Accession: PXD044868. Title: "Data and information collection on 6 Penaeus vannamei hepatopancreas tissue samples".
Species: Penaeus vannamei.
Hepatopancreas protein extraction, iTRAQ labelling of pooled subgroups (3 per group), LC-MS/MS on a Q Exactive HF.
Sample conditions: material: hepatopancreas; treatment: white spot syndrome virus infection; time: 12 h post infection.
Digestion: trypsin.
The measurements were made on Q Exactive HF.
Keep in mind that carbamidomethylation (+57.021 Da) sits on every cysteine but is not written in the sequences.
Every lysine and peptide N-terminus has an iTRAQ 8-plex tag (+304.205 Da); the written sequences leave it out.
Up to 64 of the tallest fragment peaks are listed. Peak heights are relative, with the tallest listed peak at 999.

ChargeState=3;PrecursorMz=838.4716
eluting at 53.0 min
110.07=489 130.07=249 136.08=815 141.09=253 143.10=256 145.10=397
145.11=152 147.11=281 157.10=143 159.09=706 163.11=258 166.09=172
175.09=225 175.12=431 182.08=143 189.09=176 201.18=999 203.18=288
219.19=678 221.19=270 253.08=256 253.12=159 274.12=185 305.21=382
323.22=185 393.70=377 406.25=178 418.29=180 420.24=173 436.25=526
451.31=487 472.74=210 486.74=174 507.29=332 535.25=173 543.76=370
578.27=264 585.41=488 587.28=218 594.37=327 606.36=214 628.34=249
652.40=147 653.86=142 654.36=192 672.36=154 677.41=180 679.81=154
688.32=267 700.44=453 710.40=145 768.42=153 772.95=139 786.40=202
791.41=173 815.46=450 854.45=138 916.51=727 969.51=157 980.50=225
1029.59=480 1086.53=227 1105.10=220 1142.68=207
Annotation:
y1 +K	451.31
y3 +PE	677.41
y7(2+)	594.37
y10(2+) +LED	772.95
b1 +M	436.25
b2 +A	507.29
b3 +V	606.36
b6 +TFD	969.51
ID: MAVTFDLEDLQLRPEK
Certainty: probable
PTMs: only the fixed ones
Chemical formula: C98[13C]14H185N27[15N]2O33S
Error: +4.3 ppm
Bonds covered: 7 of 15
From protein: Mitochondrial-processing peptidase subunit alpha (C7M84_003981, A0A423TLP0)
Taxon: Penaeus vannamei